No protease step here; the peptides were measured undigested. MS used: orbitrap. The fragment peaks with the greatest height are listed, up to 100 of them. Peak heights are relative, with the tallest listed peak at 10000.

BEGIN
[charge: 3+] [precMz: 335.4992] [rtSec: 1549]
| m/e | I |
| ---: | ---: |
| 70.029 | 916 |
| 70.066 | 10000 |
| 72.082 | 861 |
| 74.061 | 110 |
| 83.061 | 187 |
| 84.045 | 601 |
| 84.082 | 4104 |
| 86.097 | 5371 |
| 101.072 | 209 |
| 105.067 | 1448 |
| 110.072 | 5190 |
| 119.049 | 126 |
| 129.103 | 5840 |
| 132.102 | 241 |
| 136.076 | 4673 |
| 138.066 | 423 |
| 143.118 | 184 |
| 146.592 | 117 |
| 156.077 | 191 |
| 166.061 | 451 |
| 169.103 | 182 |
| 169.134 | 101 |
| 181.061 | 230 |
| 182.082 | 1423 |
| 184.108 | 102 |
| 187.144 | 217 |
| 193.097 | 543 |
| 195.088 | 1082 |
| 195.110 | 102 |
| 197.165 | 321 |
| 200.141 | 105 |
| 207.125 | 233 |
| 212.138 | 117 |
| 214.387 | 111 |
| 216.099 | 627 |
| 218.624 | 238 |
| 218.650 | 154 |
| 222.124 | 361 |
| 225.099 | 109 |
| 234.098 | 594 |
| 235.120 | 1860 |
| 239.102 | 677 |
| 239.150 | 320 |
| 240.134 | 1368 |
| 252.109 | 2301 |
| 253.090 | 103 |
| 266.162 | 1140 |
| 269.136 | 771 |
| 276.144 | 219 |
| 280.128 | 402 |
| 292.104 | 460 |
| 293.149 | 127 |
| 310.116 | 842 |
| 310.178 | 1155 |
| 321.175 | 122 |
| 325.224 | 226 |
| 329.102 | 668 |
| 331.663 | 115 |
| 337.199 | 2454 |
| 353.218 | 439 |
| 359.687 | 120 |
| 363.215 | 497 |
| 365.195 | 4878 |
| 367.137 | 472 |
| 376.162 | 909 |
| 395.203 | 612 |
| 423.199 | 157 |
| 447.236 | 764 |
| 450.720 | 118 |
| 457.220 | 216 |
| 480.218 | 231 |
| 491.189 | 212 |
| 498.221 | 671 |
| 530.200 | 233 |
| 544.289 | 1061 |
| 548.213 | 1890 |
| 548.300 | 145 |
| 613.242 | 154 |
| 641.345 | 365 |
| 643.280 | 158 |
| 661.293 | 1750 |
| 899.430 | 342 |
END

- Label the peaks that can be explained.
  y1 +Y = 182.082, y2 +G = 239.102, y3 +H = 376.162, y4 +D = 491.189, y5 +G = 548.213, y6 +L = 661.293, y7(2+) +K = 395.203, b2 +SQ = 216.099, y5-H2O = 530.200, y6-H2O = 643.280, y8-H2O = 899.430, y8-NH3(2+) = 450.720, int(GDH) = 310.116, int(GDHG) = 367.137, int(LGDH) = 423.199, immonium Q-NH3 = 84.045, immonium K-NH3 = 84.082, immonium L/I = 86.097, immonium Q = 101.072, immonium H = 110.072, immonium Y = 136.076

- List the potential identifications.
  #1 SQKLGDHGY (confidence 99%)

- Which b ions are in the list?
  b2.